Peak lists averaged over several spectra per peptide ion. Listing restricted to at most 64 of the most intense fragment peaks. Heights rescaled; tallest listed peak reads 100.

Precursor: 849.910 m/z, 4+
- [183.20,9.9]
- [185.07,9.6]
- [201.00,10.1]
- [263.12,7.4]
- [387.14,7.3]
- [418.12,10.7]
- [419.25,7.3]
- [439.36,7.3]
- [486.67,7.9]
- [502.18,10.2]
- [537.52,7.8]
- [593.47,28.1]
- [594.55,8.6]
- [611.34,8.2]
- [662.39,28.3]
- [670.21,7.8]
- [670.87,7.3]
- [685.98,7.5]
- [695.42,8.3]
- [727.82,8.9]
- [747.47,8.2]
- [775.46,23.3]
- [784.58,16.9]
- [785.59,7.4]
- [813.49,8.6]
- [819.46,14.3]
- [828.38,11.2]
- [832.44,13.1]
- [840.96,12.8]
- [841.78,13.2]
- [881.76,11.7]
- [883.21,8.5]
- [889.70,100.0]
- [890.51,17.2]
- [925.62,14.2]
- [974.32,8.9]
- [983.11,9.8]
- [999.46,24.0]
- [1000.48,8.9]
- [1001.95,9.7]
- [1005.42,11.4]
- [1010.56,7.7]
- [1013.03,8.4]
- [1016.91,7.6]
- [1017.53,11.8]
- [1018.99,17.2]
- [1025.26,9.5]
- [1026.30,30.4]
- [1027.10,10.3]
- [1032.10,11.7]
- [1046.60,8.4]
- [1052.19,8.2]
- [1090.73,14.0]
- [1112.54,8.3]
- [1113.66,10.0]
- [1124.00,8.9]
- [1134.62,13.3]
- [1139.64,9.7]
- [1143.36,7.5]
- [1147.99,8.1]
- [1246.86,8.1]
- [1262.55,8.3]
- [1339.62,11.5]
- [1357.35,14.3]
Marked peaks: y3+ = 418.12; y5+ = 662.39; y6+ = 775.46; y11+ = 1339.62; y11++ = 670.21; y13++ = 784.58; y14++ = 840.96; y15++ = 889.70; y15+++ = 593.47; y18++ = 1026.30; y20++ = 1143.36; b2+ = 201.00; b8+ = 813.49; b9+ = 999.46; b10+ = 1112.54; b28+++ = 1032.10; y18-H2O++ = 1016.91; b2-H2O+ = 183.20; b9+ iso1 = 1000.48
Rank 1: SLISM[+15.9949]HGAWLSFSDAPLLDNAELHIEDNER (firm)
Chemical formula: C148H226N40O50S
Theoretical neutral mass: 3395.6092 Da
Share of listed intensity explained: 45%
Cleavages seen: 13 of 29
Protein's organism: Escherichia coli
Residues the ladder does not order: S1-L2, I3-A8, S11-F12, S13-A15, L18-D19, N20-H24, E26-D27, E29-R30

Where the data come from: Species sampled: Escherichia coli. Fragmentation was done with HCD. The fragment scans are low resolution (about ±0.5 m/z).